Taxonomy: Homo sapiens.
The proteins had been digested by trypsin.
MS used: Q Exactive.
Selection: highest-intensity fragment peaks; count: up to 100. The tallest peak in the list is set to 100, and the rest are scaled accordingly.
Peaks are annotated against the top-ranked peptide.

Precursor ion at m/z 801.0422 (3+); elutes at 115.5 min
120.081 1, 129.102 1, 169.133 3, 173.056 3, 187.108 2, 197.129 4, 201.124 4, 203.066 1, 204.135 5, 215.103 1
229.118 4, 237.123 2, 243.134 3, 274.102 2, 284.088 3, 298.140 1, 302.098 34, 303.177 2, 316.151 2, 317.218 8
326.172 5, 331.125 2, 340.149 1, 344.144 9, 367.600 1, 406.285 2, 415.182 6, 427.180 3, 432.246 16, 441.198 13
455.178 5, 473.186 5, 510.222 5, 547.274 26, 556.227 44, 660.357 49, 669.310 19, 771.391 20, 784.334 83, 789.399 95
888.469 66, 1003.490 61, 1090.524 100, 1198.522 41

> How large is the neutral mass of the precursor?
Evaluating 3 × (m/z − 1.00728) gives 2400.105 Da.

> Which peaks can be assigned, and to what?
* 204.14 = y_2 +GK
* 317.22 = y_3 +L
* 432.25 = y_4 +D
* 547.27 = y_5 +D
* 660.36 = y_6 +L
* 789.40 = y_7 +E
* 888.47 = y_8 +V
* 1003.49 = y_9 +D
* 1090.52 = y_10 +S
* 173.06 = b_2 +DG
* 302.10 = b_3 +E
* 415.18 = b_4 +L
* 1198.52 = b_11
* 129.10 = y_1-H2O
* 187.11 = y_2-NH3
* 771.39 = y_7-H2O
* 284.09 = b_3-H2O
* 274.10 = a_3
* 169.13 = internal PV-CO
* 197.13 = internal PV
* 201.12 = internal LS
* 203.07 = internal SD
* 215.10 = internal DV
* 229.12 = internal VE
* 243.13 = internal EL
* 298.14 = internal DLS-H2O
* 316.15 = internal DLS
* 326.17 = internal PVE
* 344.14 = internal VED
* 441.20 = internal PVED
* 473.19 = internal EDDI
* 556.23 = internal PVEDD
* 669.31 = internal PVEDDI

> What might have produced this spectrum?
* DGELPVEDDIDLSDVELDDLGK (prob. 0.99)

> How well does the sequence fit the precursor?
Referenced to the computed m/z of 801.0429, the error is -0.8 ppm.